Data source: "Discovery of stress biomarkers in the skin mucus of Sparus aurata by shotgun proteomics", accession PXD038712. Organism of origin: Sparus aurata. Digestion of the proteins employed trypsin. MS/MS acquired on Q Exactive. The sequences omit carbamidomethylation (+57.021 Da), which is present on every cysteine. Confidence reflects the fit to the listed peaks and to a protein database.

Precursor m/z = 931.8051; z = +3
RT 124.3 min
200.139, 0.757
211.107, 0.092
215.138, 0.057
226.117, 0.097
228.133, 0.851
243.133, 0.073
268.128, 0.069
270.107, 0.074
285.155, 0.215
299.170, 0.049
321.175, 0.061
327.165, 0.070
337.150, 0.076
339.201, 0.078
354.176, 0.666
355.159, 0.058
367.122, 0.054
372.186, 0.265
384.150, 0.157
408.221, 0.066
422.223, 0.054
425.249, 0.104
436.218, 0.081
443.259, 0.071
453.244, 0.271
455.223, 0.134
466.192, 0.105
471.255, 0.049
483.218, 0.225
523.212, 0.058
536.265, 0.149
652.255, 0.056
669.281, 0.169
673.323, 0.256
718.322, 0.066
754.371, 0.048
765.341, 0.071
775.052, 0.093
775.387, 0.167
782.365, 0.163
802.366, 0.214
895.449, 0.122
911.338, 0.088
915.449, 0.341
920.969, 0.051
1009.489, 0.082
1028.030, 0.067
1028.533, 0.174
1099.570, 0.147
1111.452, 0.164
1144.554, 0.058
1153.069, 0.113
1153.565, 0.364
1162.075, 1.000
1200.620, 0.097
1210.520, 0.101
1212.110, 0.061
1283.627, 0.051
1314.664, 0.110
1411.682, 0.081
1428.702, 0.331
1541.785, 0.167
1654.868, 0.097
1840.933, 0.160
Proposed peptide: NLGSVPGDNVGELINNTAILEHNTSSK
Probability: 0.99
Precursor error: -0.2 ppm
Intensity explained: 76%
Bond coverage: 18 of 26
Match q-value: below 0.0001
Source protein: Signal transducer and activator of transcription (stat6, A0A671XTV0)
Residues: 351-377
Precursor neutral mass: 2792.393 Da
Residues the ladder does not order: N1-L2, P6-V10, G11-E12, S25-K27
Explained peaks: 1162.075 [y22++], 228.133 [b2], 200.139 [a2], 354.176 [b4-H2O], 1153.565 [y22-NH3++], 915.449 [y8], 1428.702 [y13], 453.244 [b5-H2O], 372.186 [b4], 673.323 [y6], 483.218 [int. PGDNV], 285.155 [b3], 802.366 [y7], 1028.533 [y9], 1541.785 [y14], 1840.933 [y17], 384.150 [int. PGDN], 536.265 [y5], 1099.570 [y10], 1153.069 [y22-H2O++], 1314.664 [y12], 1200.620 [y11], 1654.868 [y15], 211.107 [b2-NH3], 1411.682 [y13-NH3], 270.107 [int. PGD], 243.133 [int. EL], 443.259 [a5], 268.128 [b3-NH3], 321.175 [y3], 355.159 [b4-NH3], 215.138 [int. EL-CO], 422.223 [y4], 1283.627 [y25++], 920.969 [y17++], 471.255 [b5]